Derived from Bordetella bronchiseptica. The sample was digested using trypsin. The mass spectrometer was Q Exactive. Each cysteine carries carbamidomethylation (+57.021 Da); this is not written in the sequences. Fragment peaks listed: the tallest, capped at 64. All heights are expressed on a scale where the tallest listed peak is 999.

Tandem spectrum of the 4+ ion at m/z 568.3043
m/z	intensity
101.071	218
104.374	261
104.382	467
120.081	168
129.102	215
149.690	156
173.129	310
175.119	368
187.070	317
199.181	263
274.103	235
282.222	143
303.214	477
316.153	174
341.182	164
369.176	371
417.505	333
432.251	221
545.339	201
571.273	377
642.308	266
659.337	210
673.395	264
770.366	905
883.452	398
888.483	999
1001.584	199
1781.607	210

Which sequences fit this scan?
KPETDAQLIADSISQQLEKR (prob. 0.99)

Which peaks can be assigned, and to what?
888.483: y7
770.366: b7
303.214: y2
883.452: b8
571.273: b5
175.119: y1
187.070: int DA
642.308: b6
673.395: y5
274.103: int ADS
432.251: y3
101.071: immonium Q
545.339: y4
1001.584: y8

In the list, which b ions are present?
b5, b6, b7 and b8.

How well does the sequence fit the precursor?
m/z (calc) = 568.3051; error = -1.4 ppm.

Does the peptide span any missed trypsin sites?
Yes; the enzyme missed 1, after K19.

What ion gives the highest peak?
Ion y7 is the peak at m/z 888.483: the last 7 residues (SQQLEKR), charge 1+.